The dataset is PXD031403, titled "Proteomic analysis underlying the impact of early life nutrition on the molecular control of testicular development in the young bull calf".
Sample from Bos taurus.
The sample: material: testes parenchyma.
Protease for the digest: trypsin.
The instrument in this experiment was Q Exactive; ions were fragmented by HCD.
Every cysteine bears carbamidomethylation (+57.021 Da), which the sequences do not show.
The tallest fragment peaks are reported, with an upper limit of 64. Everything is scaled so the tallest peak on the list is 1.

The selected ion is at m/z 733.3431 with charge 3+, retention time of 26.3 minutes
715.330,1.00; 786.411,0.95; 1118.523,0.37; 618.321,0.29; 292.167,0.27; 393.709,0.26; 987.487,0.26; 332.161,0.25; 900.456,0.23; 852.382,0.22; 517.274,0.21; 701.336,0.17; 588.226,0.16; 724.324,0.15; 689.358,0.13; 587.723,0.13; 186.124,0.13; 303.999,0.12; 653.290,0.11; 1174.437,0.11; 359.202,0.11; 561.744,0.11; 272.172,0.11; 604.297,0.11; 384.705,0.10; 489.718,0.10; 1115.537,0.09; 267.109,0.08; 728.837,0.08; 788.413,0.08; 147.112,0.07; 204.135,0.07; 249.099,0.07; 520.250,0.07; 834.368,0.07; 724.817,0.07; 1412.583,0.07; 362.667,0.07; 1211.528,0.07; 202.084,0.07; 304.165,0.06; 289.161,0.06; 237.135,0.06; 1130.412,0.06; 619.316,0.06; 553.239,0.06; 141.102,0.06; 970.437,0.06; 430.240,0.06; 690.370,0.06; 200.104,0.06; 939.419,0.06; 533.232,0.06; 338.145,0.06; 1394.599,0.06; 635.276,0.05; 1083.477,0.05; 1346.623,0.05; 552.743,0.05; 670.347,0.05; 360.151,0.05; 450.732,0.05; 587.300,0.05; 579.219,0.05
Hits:
1. EHASIDAQSGSGASNPATSASPR 99%
Mass error: +3.6 ppm; Explained intensity: 54%; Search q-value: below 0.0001; From protein: NAD-dependent protein deacetylase sirtuin-2 (SIRT2, F6QK60); Position in protein: 415-437; Order taken from the database: E1-H2, S4-D6, G10-S11, G12-A13, P22-R23
Labelled peaks: 200.104 (internal AQ); 202.084 (internal SN); 249.099 (b2-H2O); 267.109 (b2); 272.172 (y2); 338.145 (b3); 359.202 (y3); 360.151 (internal QSGS); 362.667 (b7++); 384.705 (y8-H2O++); 393.709 (y8++); 430.240 (y4); 450.732 (y9++); 489.718 (b10-H2O++); 517.274 (y5); 520.250 (b5-H2O); 533.232 (b11-H2O++); 561.744 (b12-H2O++); 618.321 (y6); 635.276 (b6-H2O); 653.290 (b6); 689.358 (y7); 724.324 (b7); 728.837 (y16-H2O++); 786.411 (y8); 834.368 (b8-H2O); 852.382 (b8); 900.456 (y9); 939.419 (b9); 987.487 (y10); 1083.477 (b11); 1115.537 (y12); 1211.528 (b13); 1346.623 (y15); 1394.599 (b15-H2O)